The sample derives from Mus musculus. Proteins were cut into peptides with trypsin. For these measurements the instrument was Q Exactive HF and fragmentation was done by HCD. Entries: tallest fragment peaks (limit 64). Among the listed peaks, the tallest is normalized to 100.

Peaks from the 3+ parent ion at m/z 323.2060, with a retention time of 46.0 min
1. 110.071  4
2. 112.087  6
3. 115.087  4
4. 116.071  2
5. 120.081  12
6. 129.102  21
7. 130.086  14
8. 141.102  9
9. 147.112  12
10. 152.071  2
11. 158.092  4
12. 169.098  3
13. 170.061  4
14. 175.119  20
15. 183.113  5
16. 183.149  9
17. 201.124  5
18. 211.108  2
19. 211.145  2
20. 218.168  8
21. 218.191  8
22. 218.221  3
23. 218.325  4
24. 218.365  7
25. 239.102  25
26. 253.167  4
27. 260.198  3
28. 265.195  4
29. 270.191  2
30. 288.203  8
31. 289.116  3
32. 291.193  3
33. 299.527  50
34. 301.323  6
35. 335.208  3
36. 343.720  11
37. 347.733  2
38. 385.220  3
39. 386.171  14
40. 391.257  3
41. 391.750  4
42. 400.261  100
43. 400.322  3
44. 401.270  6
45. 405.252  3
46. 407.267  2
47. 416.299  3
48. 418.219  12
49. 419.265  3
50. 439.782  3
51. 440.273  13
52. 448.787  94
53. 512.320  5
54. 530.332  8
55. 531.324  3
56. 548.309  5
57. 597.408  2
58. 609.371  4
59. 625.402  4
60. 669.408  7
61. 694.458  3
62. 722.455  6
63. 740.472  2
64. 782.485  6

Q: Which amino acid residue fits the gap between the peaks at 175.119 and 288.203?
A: The residue matching the gap of 113.084 is leucine or isoleucine (L/I), residue mass 113.084.

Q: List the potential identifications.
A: APLRELLR
Confidence in the match: 0.99
Runners-up: none found

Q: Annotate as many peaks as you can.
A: {"imm. R-NH3": 112.09, "a2": 141.10, "y1-NH3": 158.09, "b2": 169.10, "y1": 175.12, "internal-PL-CO": 183.15, "internal-PL": 211.15, "y2-H2O": 270.19, "y2": 288.20, "y7^3": 299.53, "y5-NH3^2": 335.21, "y5^2": 343.72, "y6-H2O^2": 391.26, "y6-NH3^2": 391.75, "y6^2": 400.26, "y7-H2O^2": 439.78, "y7-NH3^2": 440.27, "y7^2": 448.79, "y4-H2O": 512.32, "y4": 530.33, "internal-PLREL": 609.37, "y5-NH3": 669.41, "internal-PLRELL": 722.46, "y6-NH3": 782.49}